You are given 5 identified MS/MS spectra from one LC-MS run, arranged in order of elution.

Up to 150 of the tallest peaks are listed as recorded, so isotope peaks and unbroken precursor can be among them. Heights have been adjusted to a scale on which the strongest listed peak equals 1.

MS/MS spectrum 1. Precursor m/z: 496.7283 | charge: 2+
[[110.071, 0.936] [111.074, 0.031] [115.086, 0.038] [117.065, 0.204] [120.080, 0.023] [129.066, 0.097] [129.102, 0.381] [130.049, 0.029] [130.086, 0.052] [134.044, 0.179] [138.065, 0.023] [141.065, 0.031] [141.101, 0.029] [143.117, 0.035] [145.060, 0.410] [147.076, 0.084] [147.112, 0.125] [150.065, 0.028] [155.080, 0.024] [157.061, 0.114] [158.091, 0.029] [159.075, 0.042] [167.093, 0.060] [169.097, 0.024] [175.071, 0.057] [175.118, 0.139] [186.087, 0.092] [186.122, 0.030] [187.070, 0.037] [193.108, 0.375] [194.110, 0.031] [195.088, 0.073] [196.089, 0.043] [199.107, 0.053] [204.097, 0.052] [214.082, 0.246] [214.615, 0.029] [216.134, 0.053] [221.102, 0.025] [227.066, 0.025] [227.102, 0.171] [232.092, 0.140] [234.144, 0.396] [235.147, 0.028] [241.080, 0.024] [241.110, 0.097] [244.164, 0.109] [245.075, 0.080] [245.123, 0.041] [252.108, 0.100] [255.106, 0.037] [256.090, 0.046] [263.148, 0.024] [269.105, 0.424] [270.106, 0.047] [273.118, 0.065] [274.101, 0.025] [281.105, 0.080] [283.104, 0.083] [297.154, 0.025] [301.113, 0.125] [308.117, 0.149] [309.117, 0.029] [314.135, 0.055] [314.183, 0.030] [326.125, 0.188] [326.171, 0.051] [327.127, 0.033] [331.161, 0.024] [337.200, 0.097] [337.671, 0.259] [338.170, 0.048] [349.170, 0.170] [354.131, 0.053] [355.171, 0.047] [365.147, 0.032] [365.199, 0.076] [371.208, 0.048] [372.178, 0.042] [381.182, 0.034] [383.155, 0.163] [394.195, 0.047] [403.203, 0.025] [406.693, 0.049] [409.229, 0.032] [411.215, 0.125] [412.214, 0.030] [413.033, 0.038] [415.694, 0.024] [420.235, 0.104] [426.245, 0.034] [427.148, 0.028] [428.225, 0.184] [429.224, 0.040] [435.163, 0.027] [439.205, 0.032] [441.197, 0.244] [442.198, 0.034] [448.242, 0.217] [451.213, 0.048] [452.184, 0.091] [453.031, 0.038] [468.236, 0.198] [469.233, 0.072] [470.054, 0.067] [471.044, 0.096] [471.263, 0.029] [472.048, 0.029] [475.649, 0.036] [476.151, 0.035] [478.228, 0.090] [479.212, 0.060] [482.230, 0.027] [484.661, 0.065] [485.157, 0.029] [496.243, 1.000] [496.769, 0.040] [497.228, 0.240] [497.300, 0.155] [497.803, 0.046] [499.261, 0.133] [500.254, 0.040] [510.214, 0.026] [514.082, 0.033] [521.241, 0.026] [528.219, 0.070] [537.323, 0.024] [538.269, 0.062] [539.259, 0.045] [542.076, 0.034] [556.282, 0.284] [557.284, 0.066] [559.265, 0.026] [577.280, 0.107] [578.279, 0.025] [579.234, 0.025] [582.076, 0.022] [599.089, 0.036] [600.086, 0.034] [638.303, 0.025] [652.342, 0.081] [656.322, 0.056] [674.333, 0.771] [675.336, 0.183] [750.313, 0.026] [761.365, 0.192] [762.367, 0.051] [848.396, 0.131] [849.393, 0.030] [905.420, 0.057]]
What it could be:
1. SGSSPEVDSK | very strong
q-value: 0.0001 | Order taken from the database: none
Annotation: 117.07: a2, 129.10: y1-H2O, 130.09: y1-NH3, 145.06: b2, 147.11: y1, 204.10: a3, 214.08: b3-H2O, 216.13: y2-H2O, 232.09: b3, 234.14: y2, 235.15: y2 isotope, 301.11: b4-H2O, 314.14: internal-SPE, 326.17: internal-PEV, 331.16: y3-H2O, 337.67: y6++, 338.17: y6++ isotope, 349.17: y3, 372.18: y7-H2O++, 381.18: y7++, 415.69: y8-H2O++, 441.20: internal-PEVD, 442.20: internal-PEVD isotope, 448.24: y4, 559.27: y5-H2O, 577.28: y5, 578.28: y5 isotope, 656.32: y6-H2O, 674.33: y6, 675.34: y6 isotope, 761.37: y7, 762.37: y7 isotope, 848.40: y8, 849.39: y8 isotope, 905.42: y9

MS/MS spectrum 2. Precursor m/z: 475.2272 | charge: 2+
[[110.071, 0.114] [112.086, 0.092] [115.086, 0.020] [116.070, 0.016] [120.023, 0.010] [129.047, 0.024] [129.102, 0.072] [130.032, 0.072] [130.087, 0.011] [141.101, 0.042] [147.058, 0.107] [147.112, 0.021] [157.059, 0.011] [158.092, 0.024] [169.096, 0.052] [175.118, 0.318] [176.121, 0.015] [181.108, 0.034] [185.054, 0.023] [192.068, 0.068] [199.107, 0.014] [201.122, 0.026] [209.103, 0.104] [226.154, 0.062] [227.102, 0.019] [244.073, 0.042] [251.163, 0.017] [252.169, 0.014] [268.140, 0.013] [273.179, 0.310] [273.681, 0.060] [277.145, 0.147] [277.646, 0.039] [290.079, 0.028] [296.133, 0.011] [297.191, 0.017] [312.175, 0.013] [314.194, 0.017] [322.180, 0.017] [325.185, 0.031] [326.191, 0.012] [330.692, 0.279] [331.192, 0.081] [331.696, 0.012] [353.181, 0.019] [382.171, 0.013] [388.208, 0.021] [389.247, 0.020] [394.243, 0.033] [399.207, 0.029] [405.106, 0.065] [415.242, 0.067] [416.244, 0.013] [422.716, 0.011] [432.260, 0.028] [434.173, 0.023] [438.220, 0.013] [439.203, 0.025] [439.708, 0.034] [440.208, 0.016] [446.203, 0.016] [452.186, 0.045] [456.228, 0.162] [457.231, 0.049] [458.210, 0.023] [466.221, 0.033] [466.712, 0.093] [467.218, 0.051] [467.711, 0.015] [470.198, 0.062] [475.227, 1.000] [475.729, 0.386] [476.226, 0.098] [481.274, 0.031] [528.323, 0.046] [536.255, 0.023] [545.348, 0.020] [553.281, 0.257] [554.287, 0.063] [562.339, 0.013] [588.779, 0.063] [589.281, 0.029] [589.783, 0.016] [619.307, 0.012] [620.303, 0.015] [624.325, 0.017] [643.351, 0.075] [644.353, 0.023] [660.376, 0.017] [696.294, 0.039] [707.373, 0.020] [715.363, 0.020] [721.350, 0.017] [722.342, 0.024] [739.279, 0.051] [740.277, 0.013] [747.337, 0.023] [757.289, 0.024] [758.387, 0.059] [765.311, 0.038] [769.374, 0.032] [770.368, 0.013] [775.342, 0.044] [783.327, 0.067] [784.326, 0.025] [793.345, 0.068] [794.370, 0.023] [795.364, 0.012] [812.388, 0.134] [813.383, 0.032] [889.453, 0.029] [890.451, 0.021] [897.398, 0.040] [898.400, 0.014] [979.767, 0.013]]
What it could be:
1. C[+71.0371]DDLTRR | strong
Annotation: 112.09: R-NH3 immonium, 147.06: a1, 158.09: y1-NH3, 175.12: y1, 176.12: y1 isotope, 273.18: y4++, 273.68: y4++ isotope, 290.08: b2, 314.19: y2-NH3, 322.18: y5-NH3++, 330.69: y5++, 331.19: y5++ isotope, 331.70: y5++ 2nd isotope, 388.21: y6++, 405.11: b3, 415.24: y3-NH3, 416.24: y3-NH3 isotope, 466.22: precursor-H2O++, 466.71: precursor-NH3++, 475.23: precursor++, 475.73: precursor++ isotope, 528.32: y4-NH3, 545.35: y4, 643.35: y5-NH3, 644.35: y5-NH3 isotope, 660.38: y5, 775.34: b6
Likely co-fragmented peptide: HASSSPESPKPAPAPGSHR (4+, m/z 474.99): 209.10: b2, 296.13: b3, 312.18: y2, 399.21: y3, 456.23: y4, 470.20: b5, 553.28: y5, 696.29: b7, 783.33: b8

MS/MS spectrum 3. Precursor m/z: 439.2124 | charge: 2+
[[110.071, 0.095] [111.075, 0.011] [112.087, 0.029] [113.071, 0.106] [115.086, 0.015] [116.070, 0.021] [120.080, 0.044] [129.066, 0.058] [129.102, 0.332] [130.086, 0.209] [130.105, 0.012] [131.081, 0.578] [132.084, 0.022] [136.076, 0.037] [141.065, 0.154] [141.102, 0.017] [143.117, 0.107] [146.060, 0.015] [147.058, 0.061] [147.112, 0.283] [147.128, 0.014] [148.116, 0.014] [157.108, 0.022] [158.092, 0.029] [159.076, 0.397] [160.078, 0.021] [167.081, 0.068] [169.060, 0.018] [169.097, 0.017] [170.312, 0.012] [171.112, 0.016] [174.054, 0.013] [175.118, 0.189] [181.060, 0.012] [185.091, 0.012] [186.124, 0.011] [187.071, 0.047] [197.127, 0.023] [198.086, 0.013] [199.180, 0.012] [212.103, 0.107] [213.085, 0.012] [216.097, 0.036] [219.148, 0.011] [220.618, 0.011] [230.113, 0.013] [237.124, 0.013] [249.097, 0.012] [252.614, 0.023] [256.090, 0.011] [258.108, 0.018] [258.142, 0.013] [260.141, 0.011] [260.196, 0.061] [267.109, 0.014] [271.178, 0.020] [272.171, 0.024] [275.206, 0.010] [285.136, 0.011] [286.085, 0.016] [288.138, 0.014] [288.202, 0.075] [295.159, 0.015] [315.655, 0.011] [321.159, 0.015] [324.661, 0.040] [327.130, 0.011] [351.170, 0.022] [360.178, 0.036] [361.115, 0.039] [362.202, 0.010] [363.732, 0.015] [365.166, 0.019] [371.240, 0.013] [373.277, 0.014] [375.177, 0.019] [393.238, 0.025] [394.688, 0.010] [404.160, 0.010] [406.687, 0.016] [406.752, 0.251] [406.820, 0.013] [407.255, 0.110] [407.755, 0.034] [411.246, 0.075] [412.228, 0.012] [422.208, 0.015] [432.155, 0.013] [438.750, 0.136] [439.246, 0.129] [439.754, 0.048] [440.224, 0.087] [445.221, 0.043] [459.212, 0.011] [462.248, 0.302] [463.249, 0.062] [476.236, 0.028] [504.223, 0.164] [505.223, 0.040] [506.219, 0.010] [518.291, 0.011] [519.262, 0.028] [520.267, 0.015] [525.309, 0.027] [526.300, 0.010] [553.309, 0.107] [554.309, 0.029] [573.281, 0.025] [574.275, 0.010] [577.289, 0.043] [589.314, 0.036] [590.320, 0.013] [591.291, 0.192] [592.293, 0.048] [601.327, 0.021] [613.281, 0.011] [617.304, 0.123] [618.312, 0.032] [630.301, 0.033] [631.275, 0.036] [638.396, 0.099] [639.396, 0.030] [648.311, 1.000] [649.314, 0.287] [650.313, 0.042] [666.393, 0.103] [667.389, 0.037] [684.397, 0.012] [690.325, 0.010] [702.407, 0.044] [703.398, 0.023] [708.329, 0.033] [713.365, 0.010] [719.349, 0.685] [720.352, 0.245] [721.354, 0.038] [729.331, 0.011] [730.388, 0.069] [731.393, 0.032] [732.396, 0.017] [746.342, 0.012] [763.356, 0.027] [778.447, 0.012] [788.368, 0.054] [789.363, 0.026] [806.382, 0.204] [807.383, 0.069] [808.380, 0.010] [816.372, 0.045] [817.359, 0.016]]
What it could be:
1. ASAGEC[+71.0371]LR | strong
Annotation: 112.09: R-NH3 immonium, 129.07: internal-AG, 131.08: a2, 132.08: a2 isotope, 141.07: b2-H2O, 157.11: y1-H2O, 158.09: y1-NH3, 159.08: b2, 160.08: b2 isotope, 169.06: internal-GE-H2O, 175.12: y1, 187.07: internal-GE, 198.09: internal-SAG-H2O, 212.10: b3-H2O, 216.10: internal-SAG, 230.11: b3, 258.11: internal-AGE, 260.14: internal-C[+71.0371]L-CO, 271.18: y2-NH3, 288.14: internal-C[+71.0371]L, 288.20: y2, 315.66: y5-H2O++, 324.66: y5++, 351.17: y6-H2O++, 360.18: y6++, 361.12: internal-GEC[+71.0371], 394.69: y7-H2O++, 432.16: internal-AGEC[+71.0371], 445.22: y3-NH3, 462.25: y3, 463.25: y3 isotope, 573.28: y4-H2O, 591.29: y4, 592.29: y4 isotope, 630.30: y5-H2O, 648.31: y5, 649.31: y5 isotope, 650.31: y5 2nd isotope, 719.35: y6, 720.35: y6 isotope, 721.35: y6 2nd isotope, 788.37: y7-H2O, 806.38: y7, 807.38: y7 isotope, 808.38: y7 2nd isotope

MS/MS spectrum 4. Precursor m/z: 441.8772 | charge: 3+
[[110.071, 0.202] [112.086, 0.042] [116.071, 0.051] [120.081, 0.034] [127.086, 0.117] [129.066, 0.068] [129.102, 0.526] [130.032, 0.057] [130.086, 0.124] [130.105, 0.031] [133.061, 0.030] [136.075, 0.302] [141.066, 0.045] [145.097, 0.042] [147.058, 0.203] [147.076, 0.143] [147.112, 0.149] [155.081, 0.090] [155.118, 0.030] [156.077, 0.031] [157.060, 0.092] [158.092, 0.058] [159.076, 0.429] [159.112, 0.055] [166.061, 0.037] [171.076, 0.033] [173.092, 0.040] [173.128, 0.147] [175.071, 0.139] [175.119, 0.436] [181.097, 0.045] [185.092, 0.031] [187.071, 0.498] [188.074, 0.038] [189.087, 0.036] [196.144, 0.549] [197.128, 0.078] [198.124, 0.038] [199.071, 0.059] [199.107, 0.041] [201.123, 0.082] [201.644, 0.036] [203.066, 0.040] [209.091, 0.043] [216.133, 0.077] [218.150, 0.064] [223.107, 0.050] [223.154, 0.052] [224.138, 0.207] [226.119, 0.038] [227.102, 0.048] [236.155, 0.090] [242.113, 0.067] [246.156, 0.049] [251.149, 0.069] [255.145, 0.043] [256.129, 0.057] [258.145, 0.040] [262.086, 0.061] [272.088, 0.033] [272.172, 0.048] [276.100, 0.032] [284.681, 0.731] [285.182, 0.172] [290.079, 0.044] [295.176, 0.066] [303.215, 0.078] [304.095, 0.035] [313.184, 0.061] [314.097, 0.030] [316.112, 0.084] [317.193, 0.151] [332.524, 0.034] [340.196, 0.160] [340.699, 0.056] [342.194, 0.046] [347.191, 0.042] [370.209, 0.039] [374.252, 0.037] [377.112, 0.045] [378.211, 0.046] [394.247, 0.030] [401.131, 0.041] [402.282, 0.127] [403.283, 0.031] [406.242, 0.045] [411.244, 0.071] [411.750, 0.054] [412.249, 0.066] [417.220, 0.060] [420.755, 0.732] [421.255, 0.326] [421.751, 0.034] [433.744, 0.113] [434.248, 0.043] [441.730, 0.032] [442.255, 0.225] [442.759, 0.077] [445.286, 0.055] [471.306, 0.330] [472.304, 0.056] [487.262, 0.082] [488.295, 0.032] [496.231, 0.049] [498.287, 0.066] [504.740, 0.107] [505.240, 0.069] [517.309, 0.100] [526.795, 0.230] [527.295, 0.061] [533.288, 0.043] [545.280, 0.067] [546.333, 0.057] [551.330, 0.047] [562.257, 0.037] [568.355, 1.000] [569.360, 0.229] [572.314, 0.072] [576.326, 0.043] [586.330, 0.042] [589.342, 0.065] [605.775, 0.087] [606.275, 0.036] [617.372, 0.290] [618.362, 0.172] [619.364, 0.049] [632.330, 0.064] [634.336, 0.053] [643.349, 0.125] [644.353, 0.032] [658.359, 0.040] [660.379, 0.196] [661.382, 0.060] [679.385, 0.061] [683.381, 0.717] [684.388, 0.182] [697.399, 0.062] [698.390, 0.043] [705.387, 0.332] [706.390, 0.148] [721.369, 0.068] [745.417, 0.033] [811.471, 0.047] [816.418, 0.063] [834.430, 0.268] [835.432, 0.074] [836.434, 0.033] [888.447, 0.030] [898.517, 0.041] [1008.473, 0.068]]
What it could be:
1. LSDC[+71.0371]ESTDVKR | strong
Annotation: 112.09: R-NH3 immonium, 158.09: y1-NH3, 173.13: a2, 175.12: y1, 201.12: b2, 201.64: y3++, 303.22: y2, 402.28: y3, 403.28: y3 isotope, 496.23: y8-NH3++, 504.74: y8++, 505.24: y8++ isotope, 517.31: y4, 562.26: y9++, 605.78: y10++, 606.28: y10++ isotope, 618.36: y5, 619.36: y5 isotope, 705.39: y6, 706.39: y6 isotope, 816.42: y7-H2O, 834.43: y7, 835.43: y7 isotope, 836.43: y7 2nd isotope, 1008.47: y8

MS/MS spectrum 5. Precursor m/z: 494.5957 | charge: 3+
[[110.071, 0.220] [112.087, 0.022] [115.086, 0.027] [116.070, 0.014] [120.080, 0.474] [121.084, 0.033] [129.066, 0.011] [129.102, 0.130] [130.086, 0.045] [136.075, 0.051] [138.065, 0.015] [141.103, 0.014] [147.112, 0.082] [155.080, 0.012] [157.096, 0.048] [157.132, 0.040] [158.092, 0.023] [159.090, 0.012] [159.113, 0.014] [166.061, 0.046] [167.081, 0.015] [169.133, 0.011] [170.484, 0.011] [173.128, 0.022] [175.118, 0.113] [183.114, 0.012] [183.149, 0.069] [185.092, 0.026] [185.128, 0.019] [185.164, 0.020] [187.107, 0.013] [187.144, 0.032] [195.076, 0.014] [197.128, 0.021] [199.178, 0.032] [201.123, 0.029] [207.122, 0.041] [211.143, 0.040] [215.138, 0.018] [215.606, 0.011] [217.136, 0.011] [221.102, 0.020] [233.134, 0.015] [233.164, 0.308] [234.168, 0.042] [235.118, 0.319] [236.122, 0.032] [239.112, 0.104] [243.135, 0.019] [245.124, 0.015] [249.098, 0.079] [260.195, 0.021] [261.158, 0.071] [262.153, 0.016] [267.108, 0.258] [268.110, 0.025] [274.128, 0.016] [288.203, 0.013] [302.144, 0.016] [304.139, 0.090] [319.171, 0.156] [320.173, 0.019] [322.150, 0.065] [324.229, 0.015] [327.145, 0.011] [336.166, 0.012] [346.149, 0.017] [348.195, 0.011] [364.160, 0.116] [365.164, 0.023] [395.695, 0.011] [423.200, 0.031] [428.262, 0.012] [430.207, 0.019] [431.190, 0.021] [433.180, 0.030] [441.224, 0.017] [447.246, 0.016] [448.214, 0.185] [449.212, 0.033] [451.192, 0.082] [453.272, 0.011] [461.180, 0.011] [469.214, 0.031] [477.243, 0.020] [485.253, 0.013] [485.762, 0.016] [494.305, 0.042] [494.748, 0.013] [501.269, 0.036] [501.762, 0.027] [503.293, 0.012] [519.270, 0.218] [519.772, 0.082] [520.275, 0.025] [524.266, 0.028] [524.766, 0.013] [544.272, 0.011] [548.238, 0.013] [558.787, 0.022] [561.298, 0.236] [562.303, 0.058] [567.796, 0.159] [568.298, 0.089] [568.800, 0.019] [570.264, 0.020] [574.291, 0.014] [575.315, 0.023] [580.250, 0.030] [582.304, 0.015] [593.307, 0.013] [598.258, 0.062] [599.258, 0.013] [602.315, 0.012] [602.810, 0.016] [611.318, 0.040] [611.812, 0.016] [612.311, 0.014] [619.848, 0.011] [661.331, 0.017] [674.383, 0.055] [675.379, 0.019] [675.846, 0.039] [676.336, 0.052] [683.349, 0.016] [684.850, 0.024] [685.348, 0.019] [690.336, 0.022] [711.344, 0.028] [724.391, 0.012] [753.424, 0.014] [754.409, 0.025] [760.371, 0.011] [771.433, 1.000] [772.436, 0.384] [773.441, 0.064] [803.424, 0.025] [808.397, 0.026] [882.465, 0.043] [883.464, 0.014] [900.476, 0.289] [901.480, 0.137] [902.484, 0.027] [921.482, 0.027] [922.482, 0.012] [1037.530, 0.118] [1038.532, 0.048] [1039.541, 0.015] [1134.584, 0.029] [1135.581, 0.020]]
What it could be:
1. IFSPHEPILEGSR | very strong
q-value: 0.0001 | Order taken from the database: none
Annotation: 110.07: H immonium, 112.09: R-NH3 immonium, 120.08: F immonium, 121.08: F immonium isotope, 157.10: internal-SP-CO, 158.09: y1-NH3, 167.08: internal-SP-H2O, 175.12: y1, 183.15: internal-PI-CO, 185.09: internal-SP, 207.12: internal-PH-CO, 211.14: internal-PI, 215.14: internal-LE-CO, 215.61: y4-H2O++, 233.16: a2, 234.17: a2 isotope, 235.12: internal-PH, 236.12: internal-PH isotope, 239.11: internal-HE-CO, 243.14: internal-LE, 245.12: y2-NH3, 249.10: internal-HE-H2O, 261.16: b2, 262.15: y2, 267.11: internal-HE, 268.11: internal-HE isotope, 302.14: y3-NH3, 304.14: internal-SPH-H2O, 319.17: y3, 320.17: y3 isotope, 322.15: internal-SPH, 324.23: internal-PIL, 346.15: internal-PHE-H2O, 348.20: b3, 364.16: internal-PHE, 365.16: internal-PHE isotope, 395.70: b7-H2O++, 430.21: y4-H2O, 431.19: y4-NH3, 448.21: y4, 451.19: internal-SPHE, 453.27: internal-EPIL, 469.21: internal-FSPH, 477.24: internal-HEPI, 519.27: y9++, 519.77: y9++ isotope, 520.28: y9++ 2nd isotope, 544.27: y5-NH3, 558.79: y10-H2O++, 561.30: y5, 562.30: y5 isotope, 567.80: y10++, 568.30: y10++ isotope, 568.80: y10++ 2nd isotope, 582.30: b5, 611.32: y11++, 674.38: y6, 675.85: y12-H2O++, 676.34: y12-NH3++, 683.35: a6, 684.85: y12++, 685.35: y12++ isotope, 711.34: b6, 753.42: y7-H2O, 754.41: y7-NH3, 771.43: y7, 772.44: y7 isotope, 773.44: y7 2nd isotope, 808.40: b7, 882.47: y8-H2O, 883.46: y8-H2O isotope, 900.48: y8, 901.48: y8 isotope, 902.48: y8 2nd isotope, 921.48: b8, 922.48: b8 isotope, 1037.53: y9, 1038.53: y9 isotope, 1039.54: y9 2nd isotope, 1134.58: y10, 1135.58: y10 isotope

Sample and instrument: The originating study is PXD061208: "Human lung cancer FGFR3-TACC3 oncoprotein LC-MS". Sample origin: Homo sapiens. Recorded for this sample: strain: A549; material: cell lysate immunoprecipitate; genotype: FGFR3 overexpression; extract: anti-FLAG immunoprecipitation. Cleavage enzyme: trypsin. Fragment spectra were generated by HCD and measured on Orbitrap Exploris 480.